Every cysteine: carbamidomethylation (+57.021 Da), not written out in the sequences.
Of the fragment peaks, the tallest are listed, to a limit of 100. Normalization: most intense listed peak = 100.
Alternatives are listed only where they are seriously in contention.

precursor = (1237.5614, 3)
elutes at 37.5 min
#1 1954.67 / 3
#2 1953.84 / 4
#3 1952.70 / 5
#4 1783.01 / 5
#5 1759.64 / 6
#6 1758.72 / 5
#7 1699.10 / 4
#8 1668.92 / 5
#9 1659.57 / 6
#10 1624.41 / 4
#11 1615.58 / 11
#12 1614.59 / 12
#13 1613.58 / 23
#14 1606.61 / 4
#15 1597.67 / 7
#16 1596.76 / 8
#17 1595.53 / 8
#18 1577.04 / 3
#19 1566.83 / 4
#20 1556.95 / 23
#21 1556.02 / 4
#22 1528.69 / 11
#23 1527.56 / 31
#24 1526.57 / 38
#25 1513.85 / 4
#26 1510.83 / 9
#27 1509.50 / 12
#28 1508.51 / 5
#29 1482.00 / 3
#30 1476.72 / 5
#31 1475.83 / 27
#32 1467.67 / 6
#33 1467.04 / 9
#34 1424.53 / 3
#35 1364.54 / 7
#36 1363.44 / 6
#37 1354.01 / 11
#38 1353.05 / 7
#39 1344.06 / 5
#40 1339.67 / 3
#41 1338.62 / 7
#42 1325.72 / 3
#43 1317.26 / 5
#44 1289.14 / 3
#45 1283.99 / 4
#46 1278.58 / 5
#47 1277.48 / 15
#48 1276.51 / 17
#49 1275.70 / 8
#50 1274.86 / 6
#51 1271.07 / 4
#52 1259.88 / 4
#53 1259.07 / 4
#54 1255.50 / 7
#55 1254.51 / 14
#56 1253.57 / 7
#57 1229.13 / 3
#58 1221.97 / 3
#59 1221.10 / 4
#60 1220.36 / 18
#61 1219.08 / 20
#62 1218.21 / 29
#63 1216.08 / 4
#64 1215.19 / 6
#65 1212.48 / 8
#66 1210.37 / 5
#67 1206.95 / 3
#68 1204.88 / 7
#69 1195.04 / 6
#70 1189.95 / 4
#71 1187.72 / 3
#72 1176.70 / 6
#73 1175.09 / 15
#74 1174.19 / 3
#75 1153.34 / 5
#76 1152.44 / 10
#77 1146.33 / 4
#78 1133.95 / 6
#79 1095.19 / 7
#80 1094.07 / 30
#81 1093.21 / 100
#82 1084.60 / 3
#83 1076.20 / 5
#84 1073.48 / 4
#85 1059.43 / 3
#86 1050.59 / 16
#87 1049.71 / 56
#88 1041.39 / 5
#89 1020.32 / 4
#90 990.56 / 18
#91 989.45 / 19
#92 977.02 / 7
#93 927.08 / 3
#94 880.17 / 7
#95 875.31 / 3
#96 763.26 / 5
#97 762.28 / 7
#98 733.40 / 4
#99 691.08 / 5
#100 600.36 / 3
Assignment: NAEGDISGYQQLSYSPEIYNDLTYNIAENADDK (low, 50%); or NAEGDISGYQQLSYSPEIYNDITYNIAENADDK (low, 50%)
The sequence fits with Ile and with Leu.
Assigned peaks, taking the likeliest candidate:
762.28 y7
875.31 y8
977.02 b18 2+
989.45 y9
1049.71 y18 2+
1093.21 y19 2+
1152.44 y10
1153.34 y10 13C
1218.21 y21 2+
1220.36 b22-H2O 2+
1253.57 y11
1276.51 b12
1277.48 b12 13C
1338.62 y23 2+
1509.50 b14-NH3
1510.83 b27 2+
1526.57 b14
1527.56 b14 13C
1595.53 y14
1613.58 b15
1614.59 b15 13C
1758.72 y15
1759.64 y15 13C

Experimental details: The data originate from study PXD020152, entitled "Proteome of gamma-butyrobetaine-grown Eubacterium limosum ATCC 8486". Organism(s): Eubacterium limosum. Cleavage enzyme: trypsin. Mass spectrometer: Orbitrap Fusion. MS2 resolution: low (0.5 m/z tolerance).